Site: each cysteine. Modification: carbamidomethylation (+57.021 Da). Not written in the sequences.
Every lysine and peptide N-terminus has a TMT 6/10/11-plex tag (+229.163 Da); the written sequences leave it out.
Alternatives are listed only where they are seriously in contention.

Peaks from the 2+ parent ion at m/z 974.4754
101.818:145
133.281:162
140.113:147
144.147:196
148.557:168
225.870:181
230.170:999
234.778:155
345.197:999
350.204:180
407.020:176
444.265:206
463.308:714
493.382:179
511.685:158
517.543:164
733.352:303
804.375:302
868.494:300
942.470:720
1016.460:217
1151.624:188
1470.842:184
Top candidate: DVCEAM[+15.9949]EYLESK (99%)
Modifications: oxidation on M6
Share of listed intensity explained: 62%
Bond coverage: 5 of 11
Protein: Tyrosine-protein kinase BTK (BTK, Q06187)
Organism: Homo sapiens
Measured neutral mass: 1946.936 Da
Residues the ladder does not order: C3-A5, M6-E7, Y8-E10, S11-K12
Fragment ions:
230.170 → whole tag
345.197 → b1
444.265 → b2
463.308 → y2
804.375 → b5
868.494 → y5
942.470 → precursor-CH4SO++
1016.460 → b7-CH4SO

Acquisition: organism=Homo sapiens. Experimental condition: material: lysate mix of HEK293, K-562, HepG2 cells and placenta; method: kinobeads pull-down, TMT labelled. The enzyme used for digestion was trypsin.